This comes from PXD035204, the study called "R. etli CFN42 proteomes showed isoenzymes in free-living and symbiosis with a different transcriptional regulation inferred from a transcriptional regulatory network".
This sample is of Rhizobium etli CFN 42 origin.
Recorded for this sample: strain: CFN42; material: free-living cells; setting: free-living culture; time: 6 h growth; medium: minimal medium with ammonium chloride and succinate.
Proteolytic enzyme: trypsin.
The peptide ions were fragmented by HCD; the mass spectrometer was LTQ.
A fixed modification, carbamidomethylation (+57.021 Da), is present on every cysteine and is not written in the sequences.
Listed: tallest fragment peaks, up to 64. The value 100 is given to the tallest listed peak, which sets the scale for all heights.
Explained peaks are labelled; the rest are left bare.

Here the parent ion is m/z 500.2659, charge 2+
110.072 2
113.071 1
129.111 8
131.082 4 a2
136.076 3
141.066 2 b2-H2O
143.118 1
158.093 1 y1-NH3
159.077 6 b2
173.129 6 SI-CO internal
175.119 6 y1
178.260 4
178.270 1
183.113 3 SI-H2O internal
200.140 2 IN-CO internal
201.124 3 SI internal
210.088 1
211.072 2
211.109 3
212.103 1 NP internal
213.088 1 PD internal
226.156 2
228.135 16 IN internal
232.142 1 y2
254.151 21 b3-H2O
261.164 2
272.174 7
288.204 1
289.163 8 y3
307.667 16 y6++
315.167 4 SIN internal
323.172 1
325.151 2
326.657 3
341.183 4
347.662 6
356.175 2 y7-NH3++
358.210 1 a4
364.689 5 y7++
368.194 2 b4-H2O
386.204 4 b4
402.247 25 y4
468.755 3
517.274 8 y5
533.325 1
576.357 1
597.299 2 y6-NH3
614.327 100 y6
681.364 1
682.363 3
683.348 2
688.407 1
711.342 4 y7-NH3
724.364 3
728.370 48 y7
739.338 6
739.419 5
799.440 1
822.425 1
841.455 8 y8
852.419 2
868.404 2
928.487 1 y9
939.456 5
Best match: ASINPDIGGR
Certainty: 0.99
Elemental formula: C41H70N14O15 | Monoisotopic mass: 998.5145 Da | Precursor error: +2.7 ppm | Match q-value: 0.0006 | From protein: Oxidoreductase protein (RHE_CH01441, Q2KA92) | Taxon: Rhizobium etli | Stretches of unproven order: none